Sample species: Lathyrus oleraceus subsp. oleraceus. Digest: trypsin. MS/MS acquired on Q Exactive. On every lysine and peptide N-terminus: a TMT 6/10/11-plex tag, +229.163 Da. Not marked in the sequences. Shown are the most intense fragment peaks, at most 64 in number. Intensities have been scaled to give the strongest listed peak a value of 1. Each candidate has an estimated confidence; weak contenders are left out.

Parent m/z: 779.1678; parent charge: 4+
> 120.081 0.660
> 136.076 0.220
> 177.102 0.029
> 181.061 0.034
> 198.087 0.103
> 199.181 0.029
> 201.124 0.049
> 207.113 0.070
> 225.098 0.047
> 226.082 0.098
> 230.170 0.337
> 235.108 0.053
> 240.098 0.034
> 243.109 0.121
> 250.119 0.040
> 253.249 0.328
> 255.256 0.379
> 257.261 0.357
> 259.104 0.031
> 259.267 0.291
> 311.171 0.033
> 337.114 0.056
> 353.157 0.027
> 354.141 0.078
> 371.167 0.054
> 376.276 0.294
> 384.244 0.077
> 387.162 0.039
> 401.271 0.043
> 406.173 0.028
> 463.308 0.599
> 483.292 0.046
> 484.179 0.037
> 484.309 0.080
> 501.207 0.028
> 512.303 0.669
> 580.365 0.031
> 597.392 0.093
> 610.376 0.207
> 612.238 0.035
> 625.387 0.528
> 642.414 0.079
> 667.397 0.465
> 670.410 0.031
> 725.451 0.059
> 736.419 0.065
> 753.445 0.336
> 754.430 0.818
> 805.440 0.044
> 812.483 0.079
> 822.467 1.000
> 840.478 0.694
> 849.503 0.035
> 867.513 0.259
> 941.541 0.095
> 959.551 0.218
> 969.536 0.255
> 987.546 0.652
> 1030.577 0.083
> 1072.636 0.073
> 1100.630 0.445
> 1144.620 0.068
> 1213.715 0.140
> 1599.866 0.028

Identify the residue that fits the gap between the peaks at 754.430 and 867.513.
Peak-to-peak difference 113.083; matches leucine or isoleucine (L/I), residue mass 113.084.

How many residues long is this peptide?
A total of 24 residues.

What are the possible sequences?
PGQLQSFLLSGNQNQQNYLSGFSK
Conf.: almost certain

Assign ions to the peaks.
120.081 -> immonium F | 136.076 -> immonium Y | 201.124 -> internal LS | 207.113 -> internal SF-CO | 230.170 -> cleaved tag | 235.108 -> internal SF | 243.109 -> internal NQ | 259.104 -> internal SGN | 371.167 -> internal QNQ | 376.276 -> y1 | 384.244 -> b2 | 387.162 -> internal SGNQ | 406.173 -> internal QNY | 463.308 -> y2 | 484.309 -> a3 | 512.303 -> b3 | 597.392 -> a4 | 610.376 -> y3 | 625.387 -> b4 | 667.397 -> y4 | 725.451 -> a5 | 736.419 -> b5-NH3 | 753.445 -> b5 | 754.430 -> y5 | 812.483 -> a6 | 822.467 -> b6-H2O | 840.478 -> b6 | 849.503 -> y6-H2O | 867.513 -> y6 | 959.551 -> a7 | 969.536 -> b7-H2O | 987.546 -> b7 | 1030.577 -> y7 | 1072.636 -> a8 | 1100.630 -> b8 | 1144.620 -> y8 | 1213.715 -> b9 | 1599.866 -> b13

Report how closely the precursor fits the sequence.
Computed m/z 779.1660, giving +2.4 ppm error.

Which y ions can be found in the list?
y1, y2, y3, y4, y5, y6, y7 and y8.